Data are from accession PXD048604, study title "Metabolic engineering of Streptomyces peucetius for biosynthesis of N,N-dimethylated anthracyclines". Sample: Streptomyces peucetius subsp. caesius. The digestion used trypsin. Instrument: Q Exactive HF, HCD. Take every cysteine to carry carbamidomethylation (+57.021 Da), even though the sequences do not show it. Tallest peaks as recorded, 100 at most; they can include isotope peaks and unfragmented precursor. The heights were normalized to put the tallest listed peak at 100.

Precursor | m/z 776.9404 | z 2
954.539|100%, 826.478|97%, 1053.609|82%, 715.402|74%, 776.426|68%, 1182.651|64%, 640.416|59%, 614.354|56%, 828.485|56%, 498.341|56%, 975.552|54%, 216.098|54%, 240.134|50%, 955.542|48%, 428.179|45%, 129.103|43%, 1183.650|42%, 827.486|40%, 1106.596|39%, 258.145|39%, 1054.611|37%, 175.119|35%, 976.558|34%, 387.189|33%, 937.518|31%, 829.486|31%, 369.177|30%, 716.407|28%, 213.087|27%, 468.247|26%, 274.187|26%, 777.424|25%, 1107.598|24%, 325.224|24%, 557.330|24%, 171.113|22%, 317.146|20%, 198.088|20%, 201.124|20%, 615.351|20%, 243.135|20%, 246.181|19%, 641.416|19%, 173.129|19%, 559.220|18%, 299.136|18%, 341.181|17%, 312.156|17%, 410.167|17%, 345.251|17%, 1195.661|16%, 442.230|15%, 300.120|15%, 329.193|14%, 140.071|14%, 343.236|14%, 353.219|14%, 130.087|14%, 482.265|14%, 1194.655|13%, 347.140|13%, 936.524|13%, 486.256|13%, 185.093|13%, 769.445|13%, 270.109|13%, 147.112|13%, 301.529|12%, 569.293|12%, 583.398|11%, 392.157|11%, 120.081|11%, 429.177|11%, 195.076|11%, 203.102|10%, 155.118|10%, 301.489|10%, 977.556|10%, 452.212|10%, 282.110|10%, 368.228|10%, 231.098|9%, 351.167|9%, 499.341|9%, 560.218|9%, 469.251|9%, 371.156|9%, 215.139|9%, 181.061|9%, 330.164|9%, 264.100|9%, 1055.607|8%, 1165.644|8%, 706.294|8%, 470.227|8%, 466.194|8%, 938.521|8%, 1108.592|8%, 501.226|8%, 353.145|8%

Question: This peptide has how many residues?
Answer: It contains 15 residues.

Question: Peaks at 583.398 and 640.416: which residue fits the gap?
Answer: The observed gap, 57.018, agrees with the residue mass of glycine (G), 57.021.

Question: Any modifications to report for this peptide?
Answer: No, there is none to report.

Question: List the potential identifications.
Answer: IGSIEVQGEGPLVVR
Confidence in the match: 0.99

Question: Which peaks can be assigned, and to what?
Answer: 171.113 b2, 175.119 y1, 240.134 b3-H2O, 258.145 b3, 274.187 y2, 312.156 int SIE-H2O, 330.164 int SIE, 353.219 b4-H2O, 387.189 int GSIE, 482.265 b5-H2O, 583.398 y5, 640.416 y6, 641.416 y6 M+1, 826.478 y8, 827.486 y8 M+1, 936.524 y9-H2O, 937.518 y9-NH3, 938.521 y9-NH3 M+1, 954.539 y9, 955.542 y9 M+1, 1053.609 y10, 1054.611 y10 M+1, 1055.607 y10 M+2, 1182.651 y11, 1183.650 y11 M+1
Probably mixed in: ETSQMFITGPDVVK, 2+, precursor 776.39. Ions: 147.112 y1, 231.098 b2, 246.181 y2, 345.251 y3, 557.330 y5, 614.354 y6, 715.402 y7, 828.485 y8, 975.552 y9, 1106.596 y10